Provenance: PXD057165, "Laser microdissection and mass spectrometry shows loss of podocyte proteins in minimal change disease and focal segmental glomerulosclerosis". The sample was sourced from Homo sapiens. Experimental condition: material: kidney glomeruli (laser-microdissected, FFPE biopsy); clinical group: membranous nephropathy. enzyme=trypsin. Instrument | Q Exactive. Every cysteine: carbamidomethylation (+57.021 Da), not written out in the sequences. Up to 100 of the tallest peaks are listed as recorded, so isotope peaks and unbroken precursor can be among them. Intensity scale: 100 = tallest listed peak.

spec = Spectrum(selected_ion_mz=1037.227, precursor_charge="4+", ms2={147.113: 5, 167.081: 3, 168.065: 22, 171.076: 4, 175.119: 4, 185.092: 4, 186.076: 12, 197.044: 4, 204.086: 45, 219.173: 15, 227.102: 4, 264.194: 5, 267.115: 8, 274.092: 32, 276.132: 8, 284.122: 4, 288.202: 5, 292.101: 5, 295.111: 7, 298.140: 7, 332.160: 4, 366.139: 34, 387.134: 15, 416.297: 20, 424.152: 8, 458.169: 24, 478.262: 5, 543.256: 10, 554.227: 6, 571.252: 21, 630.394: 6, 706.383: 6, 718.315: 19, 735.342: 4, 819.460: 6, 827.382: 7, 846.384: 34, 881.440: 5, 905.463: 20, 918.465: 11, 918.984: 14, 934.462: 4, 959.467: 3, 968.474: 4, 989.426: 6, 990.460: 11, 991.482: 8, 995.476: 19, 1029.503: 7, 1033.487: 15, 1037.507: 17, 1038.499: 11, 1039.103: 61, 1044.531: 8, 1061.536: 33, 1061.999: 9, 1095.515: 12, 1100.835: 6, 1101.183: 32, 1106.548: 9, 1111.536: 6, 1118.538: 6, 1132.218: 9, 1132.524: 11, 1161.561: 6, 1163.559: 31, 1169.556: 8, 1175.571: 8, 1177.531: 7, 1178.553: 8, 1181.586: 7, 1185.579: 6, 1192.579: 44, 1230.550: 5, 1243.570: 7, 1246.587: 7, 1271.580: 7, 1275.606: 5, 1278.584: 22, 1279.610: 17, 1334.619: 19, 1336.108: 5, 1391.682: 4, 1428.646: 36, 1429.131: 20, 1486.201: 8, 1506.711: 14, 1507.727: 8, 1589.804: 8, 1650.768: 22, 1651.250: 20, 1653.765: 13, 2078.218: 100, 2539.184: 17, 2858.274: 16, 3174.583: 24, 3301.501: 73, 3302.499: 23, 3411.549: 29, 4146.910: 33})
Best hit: CPEALFQPSFLGMESCGIHETTFNSIMK(+27.99)CDVDIRK
How sure: tentative
Could also be: none in contention
Measured neutral mass: 4144.879 Da
Peaks accounted for:
147.113	y1+
416.297	y3+
630.394	y5+
905.463	y7+
1061.536	y8+
1192.579	y9+
1506.711	y12+
2539.184	y21+
1334.619	y22++
1428.646	y24++
990.460	y25+++
1650.768	y28++
1100.835	y28+++
387.134	b3+
458.169	b4+
571.252	b5+
718.315	b6+
846.384	b7+
1177.531	b10+
1044.531	y8-NH3+
1175.571	y9-NH3+
3411.549	y29-NH3+
543.256	a5+
298.140	int(PEA)
332.160	int(PSF)
1507.727	y12+ isotope